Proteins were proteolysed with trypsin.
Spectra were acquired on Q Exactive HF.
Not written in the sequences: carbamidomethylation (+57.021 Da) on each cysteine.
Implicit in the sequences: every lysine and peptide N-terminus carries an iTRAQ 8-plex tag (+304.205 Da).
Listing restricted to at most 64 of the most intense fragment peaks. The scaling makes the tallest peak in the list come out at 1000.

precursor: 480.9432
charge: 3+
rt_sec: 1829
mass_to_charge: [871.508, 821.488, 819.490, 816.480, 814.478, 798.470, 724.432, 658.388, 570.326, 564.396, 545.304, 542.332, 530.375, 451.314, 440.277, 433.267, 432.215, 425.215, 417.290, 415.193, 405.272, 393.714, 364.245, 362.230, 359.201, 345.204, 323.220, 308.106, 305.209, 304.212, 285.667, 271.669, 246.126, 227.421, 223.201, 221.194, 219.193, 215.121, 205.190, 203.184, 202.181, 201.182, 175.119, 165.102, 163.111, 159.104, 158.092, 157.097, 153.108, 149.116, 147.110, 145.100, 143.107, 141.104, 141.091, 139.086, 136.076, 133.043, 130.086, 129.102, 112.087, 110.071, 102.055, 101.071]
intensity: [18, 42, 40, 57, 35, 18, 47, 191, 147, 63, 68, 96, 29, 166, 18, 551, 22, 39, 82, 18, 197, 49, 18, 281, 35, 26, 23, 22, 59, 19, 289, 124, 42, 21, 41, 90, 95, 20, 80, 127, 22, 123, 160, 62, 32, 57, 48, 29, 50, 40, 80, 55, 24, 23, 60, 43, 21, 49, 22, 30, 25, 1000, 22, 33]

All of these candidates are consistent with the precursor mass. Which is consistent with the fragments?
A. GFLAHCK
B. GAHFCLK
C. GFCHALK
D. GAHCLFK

Choose B, GAHFCLK.

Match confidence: 99%
Assignments: 110.07: imm H; 433.27: b2; 285.67: b3++; 362.23: b1; 405.27: a2; 451.31: y1; 570.33: b3; 542.33: a3; 564.40: y2; 305.21: tag ion; 133.04: imm C(cam); 724.43: y3; 359.20: b4++; 308.11: int. FC; 871.51: y4